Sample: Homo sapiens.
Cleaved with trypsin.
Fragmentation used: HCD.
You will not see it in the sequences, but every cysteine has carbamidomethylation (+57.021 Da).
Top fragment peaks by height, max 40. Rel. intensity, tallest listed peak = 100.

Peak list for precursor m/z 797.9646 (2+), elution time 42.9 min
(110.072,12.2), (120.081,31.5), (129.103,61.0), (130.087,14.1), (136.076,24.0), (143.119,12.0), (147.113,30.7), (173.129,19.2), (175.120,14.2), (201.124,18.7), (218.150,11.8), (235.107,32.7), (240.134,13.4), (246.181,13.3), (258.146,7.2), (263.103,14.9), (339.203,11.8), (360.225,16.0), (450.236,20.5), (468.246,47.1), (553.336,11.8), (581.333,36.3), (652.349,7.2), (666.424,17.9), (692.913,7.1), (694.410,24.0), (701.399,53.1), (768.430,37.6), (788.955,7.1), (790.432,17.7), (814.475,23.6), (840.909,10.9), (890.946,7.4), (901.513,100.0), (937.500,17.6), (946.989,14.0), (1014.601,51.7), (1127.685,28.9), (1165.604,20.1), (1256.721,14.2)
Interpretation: (pyro)-QVKELISLGANVNVK (99%)
Modified residues: cyclisation to pyroglutamate on the N-terminus
Precursor mass error: +3.5 ppm
Bond coverage: 10 of 14
Species: Homo sapiens
Measured neutral mass: 1593.915 Da
Stretches of unproven order: Q1-V2, G9-V12
Identified fragments: {"129.103": "y1-H2O", "130.087": "y1-NH3", "147.113": "y1", "173.129": "internal IS-CO", "201.124": "internal IS", "240.134": "internal KE-H2O", "246.181": "y2", "258.146": "internal KE", "339.203": "b3", "360.225": "y3", "450.236": "b4-H2O", "468.246": "b4", "553.336": "a5", "581.333": "b5", "666.424": "a6", "692.913": "y13++", "694.410": "b6", "701.399": "y7", "788.955": "precursor-H2O++", "814.475": "y8", "901.513": "y9", "1014.601": "y10", "1127.685": "y11", "1256.721": "y12"}